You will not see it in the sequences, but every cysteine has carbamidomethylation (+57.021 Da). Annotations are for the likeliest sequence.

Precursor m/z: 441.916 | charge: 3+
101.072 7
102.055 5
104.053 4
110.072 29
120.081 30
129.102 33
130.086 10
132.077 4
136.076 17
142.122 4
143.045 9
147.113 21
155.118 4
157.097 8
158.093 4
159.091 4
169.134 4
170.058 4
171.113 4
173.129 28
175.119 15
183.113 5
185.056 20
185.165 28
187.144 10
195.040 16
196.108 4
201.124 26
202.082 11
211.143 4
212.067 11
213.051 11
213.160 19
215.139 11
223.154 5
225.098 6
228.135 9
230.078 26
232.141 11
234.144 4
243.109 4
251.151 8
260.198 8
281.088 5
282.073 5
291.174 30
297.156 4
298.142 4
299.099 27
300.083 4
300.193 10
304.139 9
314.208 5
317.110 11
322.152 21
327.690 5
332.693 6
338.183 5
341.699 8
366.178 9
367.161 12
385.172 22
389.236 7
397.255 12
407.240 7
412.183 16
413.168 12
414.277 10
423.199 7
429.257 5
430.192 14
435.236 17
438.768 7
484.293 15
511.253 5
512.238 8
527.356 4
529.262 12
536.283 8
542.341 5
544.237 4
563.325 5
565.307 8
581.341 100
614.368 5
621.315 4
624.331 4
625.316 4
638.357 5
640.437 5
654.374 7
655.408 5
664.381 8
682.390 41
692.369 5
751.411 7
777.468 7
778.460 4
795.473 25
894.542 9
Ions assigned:
147.113  y1 +K
260.198  y2 +I
397.255  y3 +H
484.293  y4 +S
581.341  y5 +P
291.174  y5++
682.390  y6 +T
341.699  y6++
795.473  y7 +L
894.542  y8 +V
230.078  b2 +DN
317.110  b3 +S
430.192  b4 +L
529.262  b5 +V
129.102  y1-H2O
130.086  y1-NH3
563.325  y5-H2O
664.381  y6-H2O
332.693  y6-H2O++
777.468  y7-H2O
389.236  y7-H2O++
438.768  y8-H2O++
212.067  b2-H2O
213.051  b2-NH3
299.099  b3-H2O
300.083  b3-NH3
412.183  b4-H2O
413.168  b4-NH3
511.253  b5-H2O
512.238  b5-NH3
624.331  b6-H2O
625.316  b6-NH3
202.082  a2
173.129  SL-CO internal
183.113  SL-H2O internal
185.165  LV-CO internal
187.144  LT-CO internal
201.124  SL internal
213.160  LV internal
215.139  LT internal
223.154  HI-CO internal
225.098  SH internal
251.151  HI internal
300.193  SLV internal
304.139  PSH-H2O internal
314.208  VLT internal
322.152  PSH internal
338.183  SHI internal
423.199  TPSH internal
435.236  PSHI internal
110.072  H immonium
Match: DNSLVLTPSHIK (99%)
PTMs: none
Elemental formula: C58H98N16O19
Stretches of unproven order: D1-N2

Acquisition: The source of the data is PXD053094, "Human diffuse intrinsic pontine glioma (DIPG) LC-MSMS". The sample was prepared from Homo sapiens. Sample details: material: anti-Flag immunoprecipitate from whole-cell lysate; extract: Flag affinity pull-down, SDS-PAGE gel bands. The digestion used trypsin. Which instrument and fragmentation? Q Exactive HF and HCD.